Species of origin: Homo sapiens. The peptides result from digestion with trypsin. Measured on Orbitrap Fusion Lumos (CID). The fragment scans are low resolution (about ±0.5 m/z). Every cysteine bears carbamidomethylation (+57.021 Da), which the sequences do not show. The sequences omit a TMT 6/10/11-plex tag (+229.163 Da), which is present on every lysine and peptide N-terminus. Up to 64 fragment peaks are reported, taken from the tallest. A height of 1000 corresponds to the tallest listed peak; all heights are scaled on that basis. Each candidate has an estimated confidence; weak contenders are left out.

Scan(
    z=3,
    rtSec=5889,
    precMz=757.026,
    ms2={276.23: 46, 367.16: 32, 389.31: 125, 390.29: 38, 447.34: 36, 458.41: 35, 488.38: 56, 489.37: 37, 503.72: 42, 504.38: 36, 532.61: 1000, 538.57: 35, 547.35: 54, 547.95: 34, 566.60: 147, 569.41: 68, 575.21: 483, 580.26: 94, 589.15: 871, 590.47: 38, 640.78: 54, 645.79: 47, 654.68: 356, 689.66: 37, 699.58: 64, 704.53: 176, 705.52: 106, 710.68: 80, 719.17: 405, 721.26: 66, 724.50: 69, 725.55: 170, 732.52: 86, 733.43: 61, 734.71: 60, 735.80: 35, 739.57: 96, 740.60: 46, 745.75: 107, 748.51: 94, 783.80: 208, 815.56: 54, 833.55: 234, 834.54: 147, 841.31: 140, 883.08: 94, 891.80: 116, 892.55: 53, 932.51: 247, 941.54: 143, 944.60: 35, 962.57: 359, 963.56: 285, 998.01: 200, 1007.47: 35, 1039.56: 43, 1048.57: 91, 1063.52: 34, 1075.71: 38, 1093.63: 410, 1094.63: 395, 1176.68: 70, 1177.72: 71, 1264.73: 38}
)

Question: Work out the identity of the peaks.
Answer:
276.23  y2 +TR
389.31  y3 +L
488.38  y4 +V
704.53  y6 +DT
833.55  y7 +E
962.57  y8 +E
1093.63  y9 +M
547.35  y9²⁺
689.66  y12²⁺ +NGL
569.41  b3 +HAM
732.52  b4 +Y
1063.52  b7 +CNG
532.61  b7²⁺
1176.68  b8 +L
589.15  b8²⁺
654.68  b9²⁺ +M
719.17  b10²⁺ +E
783.80  b11²⁺ +E
841.31  b12²⁺ +D
891.80  b13²⁺ +T
815.56  y7-H2O
944.60  y8-H2O
390.29  y3 M+1
705.52  y6 M+1
834.54  y7 M+1

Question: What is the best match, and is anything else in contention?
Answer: HAMYCNGLMEEDTVLTR
Confidence: firm, 99%

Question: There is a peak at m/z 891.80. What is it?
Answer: The peak at m/z 891.80 belongs to b13²⁺, i.e. the first 13 residues (HAMYCNGLMEEDT), charge 2+.